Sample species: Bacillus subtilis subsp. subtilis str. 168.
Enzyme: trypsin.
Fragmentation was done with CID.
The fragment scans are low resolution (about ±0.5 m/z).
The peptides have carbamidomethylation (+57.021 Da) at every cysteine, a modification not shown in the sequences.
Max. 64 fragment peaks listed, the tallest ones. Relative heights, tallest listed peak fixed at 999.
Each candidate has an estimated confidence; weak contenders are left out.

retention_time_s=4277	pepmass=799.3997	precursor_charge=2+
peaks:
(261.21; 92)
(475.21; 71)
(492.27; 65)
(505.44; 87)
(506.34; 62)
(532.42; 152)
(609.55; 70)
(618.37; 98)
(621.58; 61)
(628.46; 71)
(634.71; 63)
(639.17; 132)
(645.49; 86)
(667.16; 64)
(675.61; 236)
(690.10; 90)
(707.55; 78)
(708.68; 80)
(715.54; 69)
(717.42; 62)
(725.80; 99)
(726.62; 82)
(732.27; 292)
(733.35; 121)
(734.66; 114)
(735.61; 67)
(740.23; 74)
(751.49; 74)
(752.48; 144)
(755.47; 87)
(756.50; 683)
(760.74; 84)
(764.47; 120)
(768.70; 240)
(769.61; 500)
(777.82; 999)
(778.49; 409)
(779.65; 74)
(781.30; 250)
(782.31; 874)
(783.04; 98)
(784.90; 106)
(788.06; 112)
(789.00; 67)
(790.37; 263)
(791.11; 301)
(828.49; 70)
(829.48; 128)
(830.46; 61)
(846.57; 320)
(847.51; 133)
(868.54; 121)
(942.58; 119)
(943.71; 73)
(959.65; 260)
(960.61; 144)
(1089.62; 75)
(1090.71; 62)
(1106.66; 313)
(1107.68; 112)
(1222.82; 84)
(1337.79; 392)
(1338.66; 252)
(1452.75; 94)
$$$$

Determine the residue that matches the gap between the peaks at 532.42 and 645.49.
Difference 113.07, in line with leucine or isoleucine (L/I) (residue mass 113.08).

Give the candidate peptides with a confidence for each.
1) FTNEFINSIRDNK (99%)

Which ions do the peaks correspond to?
[(1337.79, "b11+"), (846.57, "y7+"), (1106.66, "y9+"), (790.37, "precursor-H2O++"), (959.65, "y8+"), (1338.66, "b11+ M+1"), (675.61, "y11++"), (532.42, "y4+"), (752.48, "b6+"), (960.61, "y8+ M+1"), (847.51, "y7+ M+1"), (829.48, "y7-NH3+"), (942.58, "y8-NH3+"), (1107.68, "y9+ M+1"), (618.37, "y10++"), (261.21, "y2+"), (645.49, "y5+"), (1222.82, "b10+"), (1089.62, "y9-NH3+"), (943.71, "y8-NH3+ M+1"), (475.21, "b4-NH3+"), (628.46, "y5-NH3+"), (609.55, "y10-H2O++"), (828.49, "y7-H2O+"), (715.54, "y6-NH3+"), (492.27, "b4+"), (1090.71, "y9-NH3+ M+1"), (830.46, "y7-NH3+ M+1")]

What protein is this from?
Chromosomal replication initiator protein DnaA (dnaA, P05648), residues 185 to 197.